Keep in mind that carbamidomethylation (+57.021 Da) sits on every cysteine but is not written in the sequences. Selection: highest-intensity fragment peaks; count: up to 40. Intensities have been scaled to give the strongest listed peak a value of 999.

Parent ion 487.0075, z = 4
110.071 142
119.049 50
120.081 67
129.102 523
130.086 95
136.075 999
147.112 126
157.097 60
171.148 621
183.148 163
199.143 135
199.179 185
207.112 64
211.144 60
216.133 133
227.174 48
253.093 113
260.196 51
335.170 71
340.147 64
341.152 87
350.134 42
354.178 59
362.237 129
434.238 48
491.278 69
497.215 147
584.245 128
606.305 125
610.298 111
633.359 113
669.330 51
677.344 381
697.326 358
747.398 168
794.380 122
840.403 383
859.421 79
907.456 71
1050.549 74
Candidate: VVSPFHDIPLYADESKK (confidence 0.99)
Mods: none
Elemental formula: C90H137N21O27
Monoisotopic mass: 1943.9993 Da
Precursor error: +0.8 ppm
Explained intensity: 71%
Bond coverage: 8 of 16
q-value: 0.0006
Marked peaks: 110.071 immonium H; 120.081 immonium F; 129.102 y1-H2O; 130.086 y1-NH3; 136.075 immonium Y; 147.112 y1; 171.148 a2; 183.148 internal-IP-CO; 199.143 b2; 211.144 internal-IP; 216.133 internal-SK; 253.093 internal-HD; 350.134 internal-YAD; 362.237 y3; 491.278 y4; 497.215 internal-PFHD; 606.305 y5; 610.298 internal-PFHDI; 677.344 y6; 840.403 y7; 1050.549 y9

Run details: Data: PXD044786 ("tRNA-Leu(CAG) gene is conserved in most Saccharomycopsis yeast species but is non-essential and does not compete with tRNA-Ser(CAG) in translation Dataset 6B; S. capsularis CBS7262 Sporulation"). Sample source (organism): Saccharomycopsis capsularis. Recorded for this sample: strain: CBS7262; material: cells; treatment: sporulation conditions; medium: YM agar; time: 24 days at 25°C. Protein cleavage by trypsin. The instrument was Q Exactive. Charge deconvolution was applied to those fragments whose charge was readable.